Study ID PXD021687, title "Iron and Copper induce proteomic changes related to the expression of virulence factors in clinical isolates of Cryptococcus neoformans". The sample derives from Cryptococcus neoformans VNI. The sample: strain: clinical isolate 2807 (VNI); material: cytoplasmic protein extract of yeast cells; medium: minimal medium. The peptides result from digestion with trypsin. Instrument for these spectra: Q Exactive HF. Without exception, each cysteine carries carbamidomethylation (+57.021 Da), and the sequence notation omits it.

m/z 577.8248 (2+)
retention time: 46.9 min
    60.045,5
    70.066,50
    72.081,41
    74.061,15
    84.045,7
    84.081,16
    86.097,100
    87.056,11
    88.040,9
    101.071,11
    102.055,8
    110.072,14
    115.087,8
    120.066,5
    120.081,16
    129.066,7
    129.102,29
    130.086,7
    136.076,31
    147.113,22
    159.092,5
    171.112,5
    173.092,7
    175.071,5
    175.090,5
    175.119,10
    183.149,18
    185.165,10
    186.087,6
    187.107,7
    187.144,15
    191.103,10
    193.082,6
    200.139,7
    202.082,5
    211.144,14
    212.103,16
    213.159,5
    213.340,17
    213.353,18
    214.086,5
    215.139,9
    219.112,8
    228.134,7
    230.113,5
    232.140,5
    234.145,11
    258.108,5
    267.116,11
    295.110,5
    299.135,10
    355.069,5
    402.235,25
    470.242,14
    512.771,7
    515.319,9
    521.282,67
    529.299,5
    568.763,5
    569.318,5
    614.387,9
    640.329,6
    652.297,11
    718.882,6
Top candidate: IPNSEVLPASK
Est. probability: 99%
Other candidates: nothing close
Modifications: none
Chemical formula: C51H87N13O17
Mass error: +0.7 ppm
From protein: Enoyl reductase (CNAG_04652, J9W0J1)
Taxon: Cryptococcus neoformans
Order not fixed by the main ion series: N3-E5, P8-A9
Fragment matches:
- S immonium, 60.045
- P immonium, 70.066
- V immonium, 72.081
- E-H2O immonium, 84.045
- K-NH3 immonium, 84.081
- L/I immonium, 86.097
- N immonium, 87.056
- E immonium, 102.055
- y1-H2O, 129.102
- y1-NH3, 130.086
- y1, 147.113
- a2, 183.149
- VL-CO internal, 185.165
- NS internal, 202.082
- b2, 211.144
- PN internal, 212.103
- VL internal, 213.159
- y2, 234.145
- PNS internal, 299.135
- y4, 402.235
- y10-NH3++, 512.771
- y5, 515.319
- y10++, 521.282
- y6, 614.387
- b6, 640.329